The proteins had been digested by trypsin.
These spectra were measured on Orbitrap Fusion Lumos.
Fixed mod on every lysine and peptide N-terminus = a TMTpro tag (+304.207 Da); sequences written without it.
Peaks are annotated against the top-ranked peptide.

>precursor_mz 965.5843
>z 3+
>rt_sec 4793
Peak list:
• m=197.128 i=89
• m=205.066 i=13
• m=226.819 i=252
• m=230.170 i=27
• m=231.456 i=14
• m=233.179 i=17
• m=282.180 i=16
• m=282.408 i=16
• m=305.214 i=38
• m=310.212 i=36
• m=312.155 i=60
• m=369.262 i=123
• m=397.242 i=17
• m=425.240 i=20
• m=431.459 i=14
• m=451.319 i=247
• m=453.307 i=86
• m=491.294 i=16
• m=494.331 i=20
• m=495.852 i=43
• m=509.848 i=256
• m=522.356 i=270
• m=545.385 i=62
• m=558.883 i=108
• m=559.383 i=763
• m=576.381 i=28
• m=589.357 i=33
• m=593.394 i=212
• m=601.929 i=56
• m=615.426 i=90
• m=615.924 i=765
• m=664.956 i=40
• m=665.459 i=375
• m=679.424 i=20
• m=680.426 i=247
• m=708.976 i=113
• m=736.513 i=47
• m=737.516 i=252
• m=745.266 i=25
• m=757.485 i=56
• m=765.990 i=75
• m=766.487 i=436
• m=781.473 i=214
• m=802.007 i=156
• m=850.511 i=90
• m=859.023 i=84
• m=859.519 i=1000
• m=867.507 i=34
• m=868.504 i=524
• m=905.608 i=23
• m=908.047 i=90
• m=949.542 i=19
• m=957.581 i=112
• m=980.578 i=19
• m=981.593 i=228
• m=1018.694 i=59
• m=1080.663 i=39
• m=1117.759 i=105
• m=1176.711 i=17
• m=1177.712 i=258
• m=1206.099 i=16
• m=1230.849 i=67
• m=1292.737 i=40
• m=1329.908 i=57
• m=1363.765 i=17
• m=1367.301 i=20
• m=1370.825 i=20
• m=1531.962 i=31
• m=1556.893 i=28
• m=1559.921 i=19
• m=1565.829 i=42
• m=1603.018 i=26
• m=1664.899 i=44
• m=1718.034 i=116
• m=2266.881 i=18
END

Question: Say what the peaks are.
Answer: y1 (451.319), y2 (522.356), y3 (593.394), y4 (680.426), y5 (781.473), y6 (868.504), y7 (981.593), y7(2+) (491.294), y8 (1080.663), y9 (1177.712), y9(2+) (589.357), y10 (1292.737), y11 (1363.765), y13 (1565.829), y14 (1664.899), b1 (737.516), b1(2+) (369.262), b3 (905.608), b3(2+) (453.307), b4 (1018.694), b4(2+) (509.848), b5 (1117.759), b5(2+) (559.383), b6 (1230.849), b6(2+) (615.924), b7 (1329.908), b7(2+) (665.459), b8(2+) (708.976), b9 (1531.962), b9(2+) (766.487), b10 (1603.018), b10(2+) (802.007), b11 (1718.034), b11(2+) (859.519), b12(2+) (908.047), b13(2+) (957.581), b9-18(2+) (757.485), internal PV (197.128), internal PAL (282.180), internal PVI (310.212), internal DPV (312.155), internal PVIS (397.242), internal DPVI (425.240), internal PALVI (494.331), cleaved tag (305.214)

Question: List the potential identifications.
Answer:
  KPALVIVSDADPVISTSAAK - confident

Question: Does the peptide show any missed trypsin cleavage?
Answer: The peptide contains none.

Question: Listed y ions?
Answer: y1, y2, y3, y4, y5, y6, y7, y8, y9, y10, y11, y13 and y14.

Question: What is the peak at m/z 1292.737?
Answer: m/z 1292.737 = y10; the last 10 residues (DPVISTSAAK), charge 1+.